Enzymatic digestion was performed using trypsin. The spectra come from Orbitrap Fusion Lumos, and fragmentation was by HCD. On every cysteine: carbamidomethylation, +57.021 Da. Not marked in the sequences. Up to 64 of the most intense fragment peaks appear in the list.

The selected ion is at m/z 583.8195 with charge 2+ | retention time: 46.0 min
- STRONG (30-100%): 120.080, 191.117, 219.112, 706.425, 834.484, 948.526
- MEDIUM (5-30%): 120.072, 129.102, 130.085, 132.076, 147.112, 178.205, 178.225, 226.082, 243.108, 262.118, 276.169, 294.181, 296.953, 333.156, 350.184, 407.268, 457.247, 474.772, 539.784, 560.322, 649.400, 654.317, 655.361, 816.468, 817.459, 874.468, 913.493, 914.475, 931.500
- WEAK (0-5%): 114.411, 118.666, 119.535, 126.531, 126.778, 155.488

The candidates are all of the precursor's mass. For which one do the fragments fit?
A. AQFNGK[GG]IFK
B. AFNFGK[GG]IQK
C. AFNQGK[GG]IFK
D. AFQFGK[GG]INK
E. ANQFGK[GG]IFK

AFNQGK[GG]IFK, choice C.

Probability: 0.99
Explained peaks:
m/z 147.112: y1
m/z 294.181: y2
m/z 407.268: y3
m/z 649.400: y4
m/z 706.425: y5
m/z 834.484: y6
m/z 948.526: y7
m/z 474.772: y7++
m/z 219.112: b2
m/z 333.156: b3
m/z 129.102: y1-H2O
m/z 130.085: y1-NH3
m/z 276.169: y2-H2O
m/z 817.459: y6-NH3
m/z 931.500: y7-NH3
m/z 539.784: y8-NH3++
m/z 191.117: a2
m/z 243.108: int NQ
m/z 262.118: int FN
m/z 560.322: int GK[GG]IF
m/z 120.080: Imm-F